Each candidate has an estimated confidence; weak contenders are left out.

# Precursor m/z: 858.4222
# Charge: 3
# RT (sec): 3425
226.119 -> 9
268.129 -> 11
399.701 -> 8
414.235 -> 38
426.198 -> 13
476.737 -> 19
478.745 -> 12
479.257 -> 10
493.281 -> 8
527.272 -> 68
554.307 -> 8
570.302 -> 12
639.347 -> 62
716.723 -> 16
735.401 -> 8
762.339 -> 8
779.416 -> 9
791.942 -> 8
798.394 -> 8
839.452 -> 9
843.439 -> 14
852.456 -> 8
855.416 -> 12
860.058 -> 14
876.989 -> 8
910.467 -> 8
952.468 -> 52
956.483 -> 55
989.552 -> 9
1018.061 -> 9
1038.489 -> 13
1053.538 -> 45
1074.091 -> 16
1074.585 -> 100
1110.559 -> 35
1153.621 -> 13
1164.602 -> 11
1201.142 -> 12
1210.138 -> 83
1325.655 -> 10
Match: GSDGSVGPVGPAGPIGSAGPP(+15.99)GFPGAP(+15.99)GPK
Match confidence: 0.35
Measured neutral mass: 2572.245 Da
Assigned peaks: internal GPA 226.119, internal GPP(+15.99) 268.129, y4 414.235, y10(2+) 478.745, internal PAGPIG 493.281, y11(2+) 527.272, y7 639.347, y9 843.439, y10 956.483, b13 1038.489, y11 1053.538, y12 1110.559, y15 1325.655

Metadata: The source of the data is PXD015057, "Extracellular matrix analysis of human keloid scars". The sample comes from Homo sapiens. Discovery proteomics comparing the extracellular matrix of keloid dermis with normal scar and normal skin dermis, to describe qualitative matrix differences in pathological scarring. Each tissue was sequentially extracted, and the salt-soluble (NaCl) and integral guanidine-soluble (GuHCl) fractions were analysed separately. The protease used was trypsin. The experiment used Q Exactive as its mass spectrometer.